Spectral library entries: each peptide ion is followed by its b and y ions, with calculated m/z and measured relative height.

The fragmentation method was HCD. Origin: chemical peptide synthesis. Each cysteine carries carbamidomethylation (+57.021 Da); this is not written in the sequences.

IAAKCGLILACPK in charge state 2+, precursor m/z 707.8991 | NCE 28
(147.113, 34) y1
(185.128, 29) b2
(244.166, 50) y2
(256.166, 14) b3
(384.261, 8) b4
(404.196, 33) y3
(475.233, 17) y4
(544.291, 28) b5
(580.320, 45) y10++
(588.317, 35) y5
(601.313, 10) b6
(615.839, 70) y11++
(634.846, 13) b12++
(651.357, 48) y12++
(701.401, 26) y6
(714.397, 12) b7
(814.486, 9) y7
(827.481, 23) b8
(871.507, 64) y8
(1031.538, 100) y9
(1159.633, 12) y10
(1171.633, 25) b11
(1230.670, 11) y11

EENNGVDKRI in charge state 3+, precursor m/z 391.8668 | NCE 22
(132.102, 1) y1
(208.653, 2) y3++
(259.092, 2) b2
(266.166, 7) y4++
(288.203, 3) y2
(315.700, 4) y5++
(344.211, 42) y6++
(401.233, 40) y7++
(416.298, 8) y3
(458.254, 100) y8++
(522.775, 16) y9++
(531.325, 13) y4
(544.200, 1) b5
(630.393, 2) y5
(687.415, 4) y6

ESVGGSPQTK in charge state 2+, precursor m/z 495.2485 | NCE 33
(147.113, 5) y1
(217.082, 11) b2
(248.160, 6) y2
(387.211, 4) y8++
(473.272, 28) y4
(560.304, 10) y5
(617.325, 27) y6
(674.347, 100) y7
(773.415, 20) y8
(860.447, 4) y9

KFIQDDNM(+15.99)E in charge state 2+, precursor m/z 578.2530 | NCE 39
(148.060, 96) y1
(276.171, 79) b2
(295.096, 76) y2
(316.674, 2) b5++
(374.187, 2) b6++
(389.255, 100) b3
(409.139, 9) y3
(431.209, 2) b7++
(504.726, 3) b8++
(517.313, 25) b4
(632.340, 29) b5
(747.367, 46) b6
(861.410, 52) b7
(1008.445, 1) b8

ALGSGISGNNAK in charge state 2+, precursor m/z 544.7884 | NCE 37
(147.113, 6) y1
(185.128, 63) b2
(218.150, 9) y2
(242.150, 17) b3
(295.648, 1) y6++
(329.182, 3) b4
(332.193, 16) y3
(352.190, 1) y7++
(386.203, 5) b5
(446.236, 10) y4
(452.728, 1) y10++
(499.287, 1) b6
(503.257, 33) y5
(590.289, 100) y6
(703.373, 13) y7
(760.395, 27) y8
(847.427, 13) y9
(904.448, 53) y10
(1017.532, 1) y11

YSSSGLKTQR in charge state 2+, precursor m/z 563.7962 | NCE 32
(175.119, 13) y1
(251.103, 31) b2
(303.178, 7) y2
(323.206, 2) y5++
(338.135, 2) b3
(351.716, 10) y6++
(395.233, 30) y7++
(404.225, 32) y3
(438.749, 90) y8++
(482.188, 3) b5
(482.265, 100) y9++
(532.320, 39) y4
(595.272, 3) b6
(645.404, 15) y5
(702.426, 44) y6
(789.458, 37) y7
(824.415, 2) b8
(876.490, 83) y8
(952.473, 2) b9
(963.522, 38) y9

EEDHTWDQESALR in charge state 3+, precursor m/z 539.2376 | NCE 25
(175.119, 11) y1
(223.640, 4) y4++
(259.092, 1) b2
(288.203, 13) y2
(352.190, 6) y6++
(359.240, 25) y3
(409.704, 4) y7++
(446.272, 100) y4
(457.170, 4) b7++
(511.178, 1) b4
(521.199, 6) b8++
(575.315, 63) y5
(585.720, 7) b9++
(612.226, 3) b5
(629.236, 1) b10++
(679.310, 6) y11++
(703.373, 15) y6
(743.831, 3) y12++
(798.305, 4) b6
(818.400, 10) y7
(913.332, 17) b7
(1041.391, 9) b8
(1170.433, 1) b9

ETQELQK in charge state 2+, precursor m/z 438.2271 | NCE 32
(147.113, 96) y1
(231.098, 6) b2
(275.171, 67) y2
(359.156, 7) b3
(388.255, 71) y3
(517.298, 100) y4
(645.357, 71) y5
(746.404, 19) y6

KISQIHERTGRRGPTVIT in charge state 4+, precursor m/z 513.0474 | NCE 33
(120.066, 12) y1
(233.150, 2) y2
(242.186, 2) b2
(405.242, 1) y11+++
(448.257, 1) y12+++
(450.275, 1) y8++
(478.785, 1) y9++
(488.283, 1) b12+++
(493.943, 1) y13+++
(529.309, 1) y10++
(531.638, 2) y14+++
(573.324, 1) b15+++
(574.324, 3) y15+++
(603.334, 100) y16+++
(606.347, 6) b16+++
(607.360, 5) y11++
(641.029, 85) y17+++
(644.041, 4) b17+++
(740.411, 1) y13++
(836.462, 2) b7

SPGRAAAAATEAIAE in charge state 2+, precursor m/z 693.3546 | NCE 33
(148.060, 26) y1
(219.098, 40) y2
(332.182, 5) y3
(341.685, 5) b8++
(377.204, 15) b9++
(398.215, 3) b4
(427.728, 23) b10++
(469.252, 11) b5
(492.249, 76) b11++
(527.767, 44) b12++
(540.289, 8) b6
(584.309, 4) b13++
(611.326, 11) b7
(682.363, 20) b8
(753.400, 33) b9
(854.448, 15) b10
(983.490, 37) b11
(1054.528, 100) b12
(1167.612, 18) b13

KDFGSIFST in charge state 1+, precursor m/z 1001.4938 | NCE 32
(207.098, 2) y2
(244.129, 42) b2
(354.166, 8) y3
(391.198, 50) b3
(448.219, 24) b4
(535.251, 55) b5
(648.335, 100) b6
(758.372, 7) y7
(795.404, 56) b7
(882.436, 32) b8

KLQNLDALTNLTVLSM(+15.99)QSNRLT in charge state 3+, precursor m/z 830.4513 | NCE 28
(120.066, 18) y1
(233.150, 15) y2
(370.245, 10) b3
(389.251, 19) y3
(392.222, 11) b7++
(448.764, 8) b8++
(476.729, 12) y8++
(499.287, 20) b9++
(503.294, 35) y4
(533.271, 20) y9++
(556.309, 33) b10++
(582.806, 10) y10++
(590.326, 41) y5
(597.372, 17) b5
(612.851, 49) b11++
(663.375, 72) b12++
(712.399, 25) b6
(712.909, 15) b13++
(718.384, 41) y6
(769.451, 19) b14++
(783.436, 45) b7
(865.420, 32) y7
(896.520, 59) b8
(952.452, 100) y8
(997.568, 32) b9
(1065.536, 90) y9
(1111.611, 41) b10
(1129.102, 29) b20++
(1164.604, 31) y10
(1224.695, 13) b11
(1265.652, 29) y11